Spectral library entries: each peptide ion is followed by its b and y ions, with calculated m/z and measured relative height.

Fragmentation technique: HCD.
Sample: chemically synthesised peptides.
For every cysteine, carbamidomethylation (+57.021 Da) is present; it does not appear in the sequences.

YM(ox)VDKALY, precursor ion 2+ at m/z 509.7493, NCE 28
182.081 869 y1
295.165 170 y2
311.106 559 b2
362.670 100 b6++
366.202 20 y3
410.174 120 b3
419.212 140 b7++
428.218 90 y7++
494.297 100 y4
525.201 70 b4
609.324 290 y5
653.296 110 b5
708.393 999 y6
724.333 549 b6
837.417 539 b7
855.428 340 y7

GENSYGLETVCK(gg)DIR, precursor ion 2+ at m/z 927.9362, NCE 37
175.119 250 y1
187.071 280 b2
288.203 999 y2
301.114 110 b3
388.146 100 b4
403.230 100 y3
645.368 90 y4
805.398 370 y5
904.467 250 y6
1005.515 549 y7
1134.557 519 y8
1247.641 190 y9
1304.663 789 y10
1467.726 160 y11
1554.758 50 y12

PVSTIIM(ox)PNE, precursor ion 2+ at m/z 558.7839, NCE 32
148.060 839 y1
197.128 220 b2
262.103 220 y2
284.160 210 b3
359.156 999 y3
385.208 220 b4
498.292 380 b5
506.192 120 y4
611.376 390 b6
758.412 200 b7

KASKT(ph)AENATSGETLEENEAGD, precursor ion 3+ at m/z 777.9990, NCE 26
134.045 470 y1
191.066 909 y2
200.139 120 b2
262.103 430 y3
391.146 110 y4
398.684 50 b7++
455.705 40 b8++
491.224 60 b9++
505.189 100 y5
541.748 120 b10++
634.231 80 y6
667.317 40 b6
678.296 310 b13++
728.819 360 b14++
785.361 480 b15++
849.883 759 b16++
876.358 80 y8
910.403 40 b8
914.404 739 b17++
971.425 629 b18++
977.406 50 y9
1035.947 999 b19++
1071.465 410 b20++
1082.488 90 b10
1099.976 100 b21++

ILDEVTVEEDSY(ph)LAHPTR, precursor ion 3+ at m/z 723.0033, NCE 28
227.175 340 b2
342.202 310 b3
373.219 719 y3
471.245 180 b4
510.278 440 y4
581.315 130 y5
634.769 110 y10++
699.290 480 y11++
748.825 390 y12++
799.348 999 y13++
848.883 480 y14++
913.404 350 y15++
970.917 889 y16++
1024.461 90 y8
1027.459 320 y17++
1139.488 160 y9
1268.531 110 y10

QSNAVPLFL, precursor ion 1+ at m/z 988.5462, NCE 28
216.098 50 b2
279.170 230 y2
330.141 60 b3
392.254 20 y3
401.178 450 b4
489.307 999 y4
500.246 350 b5
588.376 60 y5
597.299 10 b6
710.383 30 b7
857.452 40 b8

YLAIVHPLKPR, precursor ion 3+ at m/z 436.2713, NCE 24
272.172 10 y2
277.155 120 b2
305.705 40 y5++
348.192 20 b3
374.235 120 y6++
400.267 10 y3
423.769 70 y7++
480.311 80 y8++
515.830 999 y9++
572.372 190 y10++
610.404 240 y5
747.462 50 y6
846.531 20 y7

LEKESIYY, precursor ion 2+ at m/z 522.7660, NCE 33
182.081 999 y1
243.134 150 b2
345.145 450 y2
350.697 20 b6++
371.229 70 b3
500.271 130 b4
587.304 220 b5
700.388 380 b6
802.398 190 y6
863.451 80 b7
931.441 90 y7

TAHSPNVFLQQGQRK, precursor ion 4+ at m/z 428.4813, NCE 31
147.113 100 y1
173.092 40 b2
216.140 10 y3++
303.214 50 y2
304.643 110 b6++
308.680 20 y5++
310.151 170 b3
335.526 20 y8+++
354.177 60 b7++
372.709 230 y6++
397.183 330 b4
429.251 939 y7++
431.272 40 y3
488.294 340 y4
502.785 999 y8++
552.320 210 y9++
608.279 460 b6
616.353 619 y5
657.867 20 y11++
701.383 20 y12++
707.347 120 b7
744.411 440 y6
857.495 120 y7
1004.564 10 y8

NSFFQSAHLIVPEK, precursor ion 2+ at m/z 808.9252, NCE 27
147.113 75 y1
276.155 37 y2
349.151 150 b3
373.208 999 y3
472.277 212 y4
496.219 37 b4
585.361 37 y5
634.854 87 y11++
698.445 37 y6
708.388 162 y12++
751.904 50 y13++
835.504 75 y7
906.541 62 y8
919.406 62 b8
993.573 150 y9
1032.490 112 b9
1121.631 112 y10
1145.574 212 b10
1244.642 537 b11
1268.700 125 y11
1470.738 25 b13

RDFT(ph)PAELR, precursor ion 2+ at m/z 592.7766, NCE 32
175.119 180 y1
272.135 140 b2
288.203 529 y2
417.246 40 y3
419.204 50 b3
488.283 20 y4
585.336 999 y5
600.218 20 b4
768.308 20 b6
897.350 120 b7
1010.434 20 b8